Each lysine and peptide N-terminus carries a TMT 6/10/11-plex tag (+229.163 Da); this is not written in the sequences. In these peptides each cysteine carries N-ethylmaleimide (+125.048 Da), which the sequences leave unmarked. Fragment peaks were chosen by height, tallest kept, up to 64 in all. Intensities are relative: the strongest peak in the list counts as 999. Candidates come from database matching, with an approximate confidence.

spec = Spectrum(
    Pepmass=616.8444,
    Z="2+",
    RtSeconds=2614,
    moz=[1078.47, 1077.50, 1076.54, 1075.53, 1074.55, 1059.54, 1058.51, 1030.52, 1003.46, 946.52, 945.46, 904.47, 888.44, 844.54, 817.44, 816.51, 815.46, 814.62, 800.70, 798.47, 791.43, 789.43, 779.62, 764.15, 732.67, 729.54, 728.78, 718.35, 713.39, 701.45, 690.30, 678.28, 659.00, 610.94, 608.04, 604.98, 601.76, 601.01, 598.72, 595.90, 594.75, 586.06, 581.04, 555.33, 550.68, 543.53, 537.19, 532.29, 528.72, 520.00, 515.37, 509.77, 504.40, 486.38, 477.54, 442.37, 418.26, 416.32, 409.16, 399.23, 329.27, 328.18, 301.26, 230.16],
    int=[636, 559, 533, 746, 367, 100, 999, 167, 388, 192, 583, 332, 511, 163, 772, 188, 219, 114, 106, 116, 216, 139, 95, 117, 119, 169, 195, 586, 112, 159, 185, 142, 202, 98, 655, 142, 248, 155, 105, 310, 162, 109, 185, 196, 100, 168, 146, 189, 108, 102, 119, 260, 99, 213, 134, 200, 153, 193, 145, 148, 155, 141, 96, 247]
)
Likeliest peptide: GMNWVAGLR (confidence 0.99)
Modifications: only the fixed ones
Molecular formula: C52[13C]4H90N15[15N]O13S
Precursor mass error: +3.6 ppm
Intensity explained: 39%
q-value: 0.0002
Organism: Mus musculus
Explained peaks: {"y3-NH3": 328.18, "y4-NH3": 399.23, "y4": 416.32, "b2": 418.26, "y5": 515.37, "b3": 532.29, "prec-H2O^2+": 608.04, "y6": 701.45, "b4": 718.35, "a5": 789.43, "y7-NH3": 798.47, "y7": 815.46, "b5": 817.44, "b6": 888.44, "b7": 945.46, "y8": 946.52, "a8": 1030.52, "b8": 1058.51, "b8 isotope": 1059.54}

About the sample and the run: Origin (species): Mus musculus. The peptides result from digestion with trypsin. MS instrument: LTQ Orbitrap Velos | fragmentation: CID. Fragment m/z values are accurate only to about 0.5.